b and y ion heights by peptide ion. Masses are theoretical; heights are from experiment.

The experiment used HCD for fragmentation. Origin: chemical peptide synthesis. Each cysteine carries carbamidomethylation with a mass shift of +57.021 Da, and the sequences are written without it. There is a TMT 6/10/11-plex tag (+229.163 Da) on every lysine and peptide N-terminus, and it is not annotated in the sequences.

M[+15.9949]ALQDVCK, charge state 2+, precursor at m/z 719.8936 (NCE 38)
<pre>
mz=376.276 int=41 <y1>
mz=377.206 int=24 <b1>
mz=448.243 int=14 <b2>
mz=536.306 int=67 <y2>
mz=561.327 int=14 <b3>
mz=635.375 int=100 <y3>
mz=689.385 int=6 <b4>
mz=750.402 int=42 <y4>
mz=804.412 int=18 <b5>
mz=878.460 int=42 <y5>
mz=903.481 int=4 <b6>
mz=991.544 int=27 <y6>
mz=1062.582 int=36 <y7>
</pre>

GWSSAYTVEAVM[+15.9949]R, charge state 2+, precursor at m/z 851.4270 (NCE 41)
<pre>
mz=175.119 int=100 <y1>
mz=287.192 int=54 <b1>
mz=473.271 int=36 <b2>
mz=560.303 int=21 <b3>
mz=647.335 int=30 <b4>
mz=718.372 int=62 <b5>
mz=881.435 int=40 <b6>
mz=982.483 int=39 <b7>
mz=1081.552 int=7 <b8>
mz=1210.594 int=14 <b9>
</pre>

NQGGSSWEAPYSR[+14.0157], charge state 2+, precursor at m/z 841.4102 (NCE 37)
<pre>
mz=189.135 int=83 <y1>
mz=276.167 int=9 <y2>
mz=344.213 int=92 <b1>
mz=439.230 int=4 <y3>
mz=472.272 int=53 <b2>
mz=505.241 int=25 <y8(2+)>
mz=529.293 int=21 <b3>
mz=536.283 int=51 <y4>
mz=586.315 int=20 <b4>
mz=607.320 int=100 <y5>
mz=673.347 int=29 <b5>
mz=736.362 int=17 <y6>
mz=760.379 int=58 <b6>
mz=922.442 int=15 <y7>
mz=946.458 int=34 <b7>
mz=1009.474 int=12 <y8>
mz=1075.501 int=95 <b8>
mz=1096.506 int=8 <y9>
mz=1146.538 int=73 <b9>
mz=1153.527 int=12 <y10>
mz=1210.549 int=41 <y11>
mz=1338.607 int=21 <y12>
mz=1406.654 int=5 <b11>
mz=1493.686 int=7 <b12>
</pre>

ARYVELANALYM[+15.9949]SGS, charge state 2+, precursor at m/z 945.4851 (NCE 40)
<pre>
mz=106.050 int=1 <y1>
mz=163.071 int=1 <y2>
mz=250.103 int=2 <y3>
mz=301.207 int=4 <b1>
mz=397.139 int=2 <y4>
mz=457.308 int=4 <b2>
mz=516.806 int=20 <b7(2+)>
mz=573.827 int=100 <b8(2+)>
mz=609.346 int=56 <b9(2+)>
mz=620.372 int=2 <b3>
mz=665.888 int=14 <b10(2+)>
mz=719.440 int=2 <b4>
mz=747.419 int=3 <b11(2+)>
mz=848.483 int=10 <b5>
mz=961.567 int=4 <b6>
mz=1032.604 int=6 <b7>
mz=1146.647 int=11 <b8>
mz=1217.684 int=10 <b9>
mz=1330.768 int=4 <b10>
</pre>

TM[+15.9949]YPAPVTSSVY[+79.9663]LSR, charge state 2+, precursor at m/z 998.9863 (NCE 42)
<pre>
mz=175.119 int=51 <y1>
mz=262.151 int=19 <y2>
mz=331.218 int=100 <b1>
mz=375.235 int=11 <y3>
mz=478.253 int=35 <b2>
mz=618.265 int=8 <y4>
mz=641.317 int=16 <b3>
mz=738.369 int=2 <b4>
mz=804.365 int=14 <y6>
mz=809.406 int=24 <b5>
mz=891.397 int=15 <y7>
mz=992.445 int=14 <y8>
mz=1005.528 int=3 <b7>
mz=1106.575 int=4 <b8>
mz=1188.566 int=23 <y10>
mz=1356.656 int=21 <y12>
mz=1519.719 int=3 <y13>
</pre>